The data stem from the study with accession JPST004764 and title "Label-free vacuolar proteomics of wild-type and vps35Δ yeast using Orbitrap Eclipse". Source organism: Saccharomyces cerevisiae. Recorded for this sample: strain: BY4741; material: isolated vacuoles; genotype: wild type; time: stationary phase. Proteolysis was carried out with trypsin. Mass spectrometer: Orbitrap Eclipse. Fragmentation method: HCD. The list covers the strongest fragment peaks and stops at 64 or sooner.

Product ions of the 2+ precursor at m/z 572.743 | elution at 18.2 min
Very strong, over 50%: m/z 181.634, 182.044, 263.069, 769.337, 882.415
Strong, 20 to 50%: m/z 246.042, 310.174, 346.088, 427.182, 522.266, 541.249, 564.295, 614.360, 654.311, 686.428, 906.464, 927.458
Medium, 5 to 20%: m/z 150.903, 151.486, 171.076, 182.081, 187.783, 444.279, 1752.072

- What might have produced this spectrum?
  1) DM[Oxidation]LDENTKY | 0.99

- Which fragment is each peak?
  182.081 y1; 263.069 b2; 310.174 y2; 427.182 b4-CH4SO; 654.311 y5; 769.337 y6; 882.415 y7

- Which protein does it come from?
  S-adenosylmethionine synthase 2 (SAM2, P19358), residues 223 to 231 (not unique: other genes encoding it, 1).

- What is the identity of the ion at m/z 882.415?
  m/z 882.415, ion y7, the last 7 residues (LDENTKY), charge 1+.

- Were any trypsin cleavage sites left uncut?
  No cut occurred after K8, so the count is 1.